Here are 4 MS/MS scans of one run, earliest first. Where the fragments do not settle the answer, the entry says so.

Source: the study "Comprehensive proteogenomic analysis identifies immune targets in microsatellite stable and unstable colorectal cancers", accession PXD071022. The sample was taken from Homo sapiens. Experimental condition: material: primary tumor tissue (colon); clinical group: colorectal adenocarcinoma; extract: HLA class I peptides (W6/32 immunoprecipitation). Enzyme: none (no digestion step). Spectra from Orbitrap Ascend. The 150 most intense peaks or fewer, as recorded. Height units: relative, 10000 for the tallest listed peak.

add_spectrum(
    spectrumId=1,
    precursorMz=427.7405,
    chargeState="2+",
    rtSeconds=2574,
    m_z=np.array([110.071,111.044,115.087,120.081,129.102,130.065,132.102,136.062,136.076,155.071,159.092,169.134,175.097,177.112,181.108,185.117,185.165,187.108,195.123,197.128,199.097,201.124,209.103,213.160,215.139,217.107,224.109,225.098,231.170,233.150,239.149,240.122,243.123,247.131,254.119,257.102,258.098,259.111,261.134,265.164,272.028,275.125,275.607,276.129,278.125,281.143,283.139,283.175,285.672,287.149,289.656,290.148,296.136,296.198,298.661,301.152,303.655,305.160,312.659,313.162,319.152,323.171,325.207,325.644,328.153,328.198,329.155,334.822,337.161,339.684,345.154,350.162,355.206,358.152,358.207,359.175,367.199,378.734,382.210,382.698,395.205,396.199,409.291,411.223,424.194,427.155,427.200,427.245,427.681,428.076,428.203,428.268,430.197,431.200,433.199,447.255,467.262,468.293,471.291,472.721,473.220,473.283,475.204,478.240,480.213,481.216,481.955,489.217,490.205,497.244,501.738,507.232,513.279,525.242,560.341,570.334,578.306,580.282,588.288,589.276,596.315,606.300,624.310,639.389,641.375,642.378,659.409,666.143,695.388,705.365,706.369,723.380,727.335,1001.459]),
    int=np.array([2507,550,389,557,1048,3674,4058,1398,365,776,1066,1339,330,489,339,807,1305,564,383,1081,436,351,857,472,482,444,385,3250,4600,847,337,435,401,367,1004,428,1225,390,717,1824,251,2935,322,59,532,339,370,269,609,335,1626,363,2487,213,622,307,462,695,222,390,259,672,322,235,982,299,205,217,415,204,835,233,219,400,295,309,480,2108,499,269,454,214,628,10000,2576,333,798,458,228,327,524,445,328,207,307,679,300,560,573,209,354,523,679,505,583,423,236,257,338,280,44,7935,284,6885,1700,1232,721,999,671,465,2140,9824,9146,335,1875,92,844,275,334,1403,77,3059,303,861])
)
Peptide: SHAQTVVL
Estimated probability: 0.95
Modifications: none | Error: +0.8 ppm | Explained intensity: 47%
Annotated peaks:
| m/z | ion |
|---|---|
| 132.102 | y1 +L |
| 231.170 | y2 +V |
| 225.098 | b2 +SH |
| 296.136 | b3 +A |
| 424.194 | b4 +Q |
| 525.242 | b5 +T |
| 624.310 | b6 +V |
| 312.659 | b6²⁺ |
| 723.380 | b7 +V |
| 213.160 | y2-H2O |
| 278.125 | b3-H2O |
| 507.232 | b5-H2O |
| 254.119 | b5-H2O²⁺ |
| 606.300 | b6-H2O |
| 303.655 | b6-H2O²⁺ |
| 705.365 | b7-H2O |
| 396.199 | a4 |
| 497.244 | a5 |
| 596.315 | a6 |
| 695.388 | a7 |
| 181.108 | internal HA-CO |
| 201.124 | internal TV |
| 209.103 | internal HA |
| 283.139 | internal AQT-H2O |
| 301.152 | internal AQT |
| 337.161 | internal HAQ |
| 110.071 | imm H |
| 706.369 | b7-H2O M+1 |

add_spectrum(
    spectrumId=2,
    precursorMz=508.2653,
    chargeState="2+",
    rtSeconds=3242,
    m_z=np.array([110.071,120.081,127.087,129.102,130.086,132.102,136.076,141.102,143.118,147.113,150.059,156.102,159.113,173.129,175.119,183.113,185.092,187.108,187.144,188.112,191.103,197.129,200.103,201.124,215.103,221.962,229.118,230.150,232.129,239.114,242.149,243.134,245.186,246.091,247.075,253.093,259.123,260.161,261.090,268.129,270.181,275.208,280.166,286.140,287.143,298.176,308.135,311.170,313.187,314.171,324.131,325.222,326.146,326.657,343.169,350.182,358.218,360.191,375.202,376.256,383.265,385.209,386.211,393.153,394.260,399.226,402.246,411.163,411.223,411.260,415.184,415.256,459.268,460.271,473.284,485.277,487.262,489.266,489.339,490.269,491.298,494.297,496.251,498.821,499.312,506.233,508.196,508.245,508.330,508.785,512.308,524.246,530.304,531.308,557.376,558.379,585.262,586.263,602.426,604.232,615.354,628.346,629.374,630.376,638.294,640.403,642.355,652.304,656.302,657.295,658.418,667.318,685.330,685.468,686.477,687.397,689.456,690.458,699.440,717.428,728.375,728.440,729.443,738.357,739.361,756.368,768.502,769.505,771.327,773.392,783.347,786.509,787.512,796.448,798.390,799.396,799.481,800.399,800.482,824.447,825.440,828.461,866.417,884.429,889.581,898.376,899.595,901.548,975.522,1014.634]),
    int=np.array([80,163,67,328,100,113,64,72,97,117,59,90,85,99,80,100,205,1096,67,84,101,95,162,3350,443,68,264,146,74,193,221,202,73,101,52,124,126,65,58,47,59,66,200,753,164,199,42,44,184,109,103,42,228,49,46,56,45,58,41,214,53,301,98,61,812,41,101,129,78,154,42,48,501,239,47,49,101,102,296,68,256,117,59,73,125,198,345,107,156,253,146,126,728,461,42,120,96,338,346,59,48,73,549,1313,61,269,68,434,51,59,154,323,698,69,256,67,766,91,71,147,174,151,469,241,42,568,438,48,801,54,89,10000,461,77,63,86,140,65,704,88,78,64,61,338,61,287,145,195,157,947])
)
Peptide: THSPYVAQI
Estimated probability: 0.90
Modifications: none | Error: +2.6 ppm | Explained intensity: 10%
Annotated peaks:
| m/z | ion |
|---|---|
| 132.102 | y1 +I |
| 260.161 | y2 +Q |
| 239.114 | b2 +TH |
| 326.146 | b3 +S |
| 586.263 | b5 +PY |
| 685.330 | b6 +V |
| 343.169 | b6²⁺ |
| 756.368 | b7 +A |
| 884.429 | b8 +Q |
| 242.149 | y2-H2O |
| 243.134 | y2-NH3 |
| 313.187 | y3-H2O |
| 314.171 | y3-NH3 |
| 308.135 | b3-H2O |
| 667.318 | b6-H2O |
| 738.357 | b7-H2O |
| 866.417 | b8-H2O |
| 728.375 | a7 |
| 110.071 | imm H |
| 136.076 | imm Y |
| 739.361 | b7-H2O M+1 |
Apparently also in the isolation window: DVAVVAGGLGR (2+), giving y1 175.119, b2 215.103, b3 286.140, b4 385.209, y4 402.246, y5 459.268, y6 530.304, y7 629.374, y8 728.440, y9 799.481

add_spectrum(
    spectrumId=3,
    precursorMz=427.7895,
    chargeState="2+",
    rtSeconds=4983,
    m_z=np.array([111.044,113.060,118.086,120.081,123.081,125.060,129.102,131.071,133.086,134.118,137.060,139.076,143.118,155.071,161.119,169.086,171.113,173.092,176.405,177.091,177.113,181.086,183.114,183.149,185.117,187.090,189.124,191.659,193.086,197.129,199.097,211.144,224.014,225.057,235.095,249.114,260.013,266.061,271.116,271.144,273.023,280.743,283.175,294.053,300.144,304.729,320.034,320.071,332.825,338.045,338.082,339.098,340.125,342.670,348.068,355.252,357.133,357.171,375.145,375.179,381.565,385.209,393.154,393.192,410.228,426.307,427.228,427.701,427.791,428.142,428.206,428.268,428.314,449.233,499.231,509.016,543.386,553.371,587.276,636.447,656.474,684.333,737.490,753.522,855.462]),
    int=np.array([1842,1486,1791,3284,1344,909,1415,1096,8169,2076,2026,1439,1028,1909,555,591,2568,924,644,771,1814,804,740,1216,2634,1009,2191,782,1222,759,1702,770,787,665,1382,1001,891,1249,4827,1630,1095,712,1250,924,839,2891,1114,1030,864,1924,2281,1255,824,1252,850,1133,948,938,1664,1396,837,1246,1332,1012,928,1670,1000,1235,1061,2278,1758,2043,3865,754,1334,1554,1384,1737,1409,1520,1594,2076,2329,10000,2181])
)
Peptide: TPIKLLAV
Estimated probability: 0.95
Modifications: none | Error: +0.9 ppm | Explained intensity: 18% | Protein's organism: Homo sapiens
Annotated peaks:
| m/z | ion |
|---|---|
| 118.086 | y1 +V |
| 189.124 | y2 +A |
| 543.386 | y5 +KLL |
| 656.474 | y6 +I |
| 753.522 | y7 +P |
| 553.371 | b5 |
| 737.490 | b7 +LA |
| 171.113 | a2 |
| 427.791 | prec²⁺ |

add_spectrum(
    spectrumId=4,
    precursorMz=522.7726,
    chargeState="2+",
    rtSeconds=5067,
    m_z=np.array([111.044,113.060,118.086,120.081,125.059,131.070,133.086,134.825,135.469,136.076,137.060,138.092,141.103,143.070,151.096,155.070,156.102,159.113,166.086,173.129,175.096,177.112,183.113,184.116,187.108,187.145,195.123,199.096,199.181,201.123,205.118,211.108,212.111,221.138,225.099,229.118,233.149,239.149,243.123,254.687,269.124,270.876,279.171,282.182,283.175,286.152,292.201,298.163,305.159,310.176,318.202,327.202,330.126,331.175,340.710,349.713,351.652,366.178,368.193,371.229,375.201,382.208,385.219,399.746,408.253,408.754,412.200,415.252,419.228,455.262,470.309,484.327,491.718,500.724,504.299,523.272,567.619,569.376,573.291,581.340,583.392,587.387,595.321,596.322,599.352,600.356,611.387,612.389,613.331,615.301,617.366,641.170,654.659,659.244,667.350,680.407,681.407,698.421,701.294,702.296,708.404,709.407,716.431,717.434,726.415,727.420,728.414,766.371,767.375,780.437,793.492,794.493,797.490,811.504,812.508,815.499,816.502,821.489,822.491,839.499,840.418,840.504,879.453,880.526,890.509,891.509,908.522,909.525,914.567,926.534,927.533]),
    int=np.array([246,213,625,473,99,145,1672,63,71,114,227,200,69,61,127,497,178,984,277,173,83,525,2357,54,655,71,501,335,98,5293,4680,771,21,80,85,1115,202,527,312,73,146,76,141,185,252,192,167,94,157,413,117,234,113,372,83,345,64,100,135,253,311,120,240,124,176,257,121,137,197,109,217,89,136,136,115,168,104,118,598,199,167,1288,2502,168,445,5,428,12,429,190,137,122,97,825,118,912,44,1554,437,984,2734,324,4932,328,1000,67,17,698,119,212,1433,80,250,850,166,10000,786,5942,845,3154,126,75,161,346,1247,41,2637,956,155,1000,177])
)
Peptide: not identified
Several fragments fit a peptide of similar m/z: EVVERLLSV (2+), giving y1 118.086, y2 205.118, b2 229.118, y3 318.202, y5 587.387, b5 613.331, y6 716.431, b6 726.415, y7 815.499, b7 839.499, y8 914.567, b8 926.534